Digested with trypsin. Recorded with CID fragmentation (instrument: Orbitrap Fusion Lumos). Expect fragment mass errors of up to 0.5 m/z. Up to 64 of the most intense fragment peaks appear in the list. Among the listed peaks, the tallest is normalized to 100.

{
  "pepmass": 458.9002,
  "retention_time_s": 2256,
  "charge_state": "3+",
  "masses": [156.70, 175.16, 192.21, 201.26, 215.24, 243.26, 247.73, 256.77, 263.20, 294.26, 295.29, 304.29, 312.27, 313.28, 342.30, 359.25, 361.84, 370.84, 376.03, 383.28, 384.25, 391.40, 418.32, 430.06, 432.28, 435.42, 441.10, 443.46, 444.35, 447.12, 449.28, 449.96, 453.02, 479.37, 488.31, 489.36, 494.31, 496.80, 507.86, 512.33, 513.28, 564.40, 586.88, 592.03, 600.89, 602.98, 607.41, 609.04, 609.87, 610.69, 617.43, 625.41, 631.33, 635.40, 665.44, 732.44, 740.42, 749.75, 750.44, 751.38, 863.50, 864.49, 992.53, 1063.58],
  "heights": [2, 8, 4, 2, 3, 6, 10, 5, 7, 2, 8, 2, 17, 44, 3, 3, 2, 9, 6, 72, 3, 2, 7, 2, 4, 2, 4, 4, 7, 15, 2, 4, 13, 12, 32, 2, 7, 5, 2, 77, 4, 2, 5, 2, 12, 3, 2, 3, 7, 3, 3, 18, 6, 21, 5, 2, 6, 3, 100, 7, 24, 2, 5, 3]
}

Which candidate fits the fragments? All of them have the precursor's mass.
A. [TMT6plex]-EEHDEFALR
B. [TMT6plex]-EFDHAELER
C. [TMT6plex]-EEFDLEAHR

Choice C, [TMT6plex]-EEFDLEAHR. Totals of matched b and y ions: 13 for A, 7 for B and 20 for C.

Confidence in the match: confident
What each peak is: 175.16 is y1, 312.27 is y2, 156.70 is y2 2+, 383.28 is y3, 192.21 is y3 2+, 512.33 is y4, 256.77 is y4 2+, 625.41 is y5, 313.28 is y5 2+, 740.42 is y6, 370.84 is y6 2+, 444.35 is y7 2+, 359.25 is b1, 488.31 is b2, 635.40 is b3, 750.44 is b4, 863.50 is b5, 432.28 is b5 2+, 992.53 is b6, 496.80 is b6 2+, 1063.58 is b7, 600.89 is b8 2+, 294.26 is y2-H2O, 295.29 is y2-NH3, 494.31 is y4-H2O, 617.43 is b3-H2O, 247.73 is y4-H2O 2+ or y6 3+, 453.02 is precursor-H2O 3+, 384.25 is y3 iso1, 489.36 is b2 iso1, 513.28 is y4 iso1, 751.38 is b4 iso1, 864.49 is b5 iso1